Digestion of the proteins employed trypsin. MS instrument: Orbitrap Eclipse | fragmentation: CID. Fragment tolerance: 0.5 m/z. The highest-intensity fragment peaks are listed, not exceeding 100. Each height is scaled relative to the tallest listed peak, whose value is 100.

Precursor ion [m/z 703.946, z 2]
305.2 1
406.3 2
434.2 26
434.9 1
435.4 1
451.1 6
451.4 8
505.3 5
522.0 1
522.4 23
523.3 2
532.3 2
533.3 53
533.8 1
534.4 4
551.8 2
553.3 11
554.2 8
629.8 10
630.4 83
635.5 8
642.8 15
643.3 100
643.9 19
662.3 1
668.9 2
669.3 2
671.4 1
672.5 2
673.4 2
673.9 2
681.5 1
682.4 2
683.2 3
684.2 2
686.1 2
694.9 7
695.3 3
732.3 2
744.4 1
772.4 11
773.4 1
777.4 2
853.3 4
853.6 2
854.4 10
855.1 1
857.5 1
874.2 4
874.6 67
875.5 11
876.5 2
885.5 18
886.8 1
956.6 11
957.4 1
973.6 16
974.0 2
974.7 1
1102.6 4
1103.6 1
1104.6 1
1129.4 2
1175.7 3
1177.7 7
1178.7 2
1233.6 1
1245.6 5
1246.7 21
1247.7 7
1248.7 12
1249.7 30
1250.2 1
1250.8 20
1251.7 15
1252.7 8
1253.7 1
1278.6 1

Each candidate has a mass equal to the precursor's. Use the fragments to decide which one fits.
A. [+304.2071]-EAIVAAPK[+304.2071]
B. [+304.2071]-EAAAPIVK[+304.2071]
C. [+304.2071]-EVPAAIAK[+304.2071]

C fits best.

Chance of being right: 99%
Marked peaks:
m/z 434.2: b1
m/z 451.4: y1
m/z 522.4: y2
m/z 523.3: y2 13C
m/z 533.3: b2
m/z 630.4: b3
m/z 635.5: y3
m/z 694.9: p-H2O++
m/z 772.4: b5
m/z 773.4: b5 13C
m/z 874.6: y6
m/z 875.5: y6 13C
m/z 885.5: b6
m/z 956.6: b7
m/z 957.4: b7 13C
m/z 973.6: y7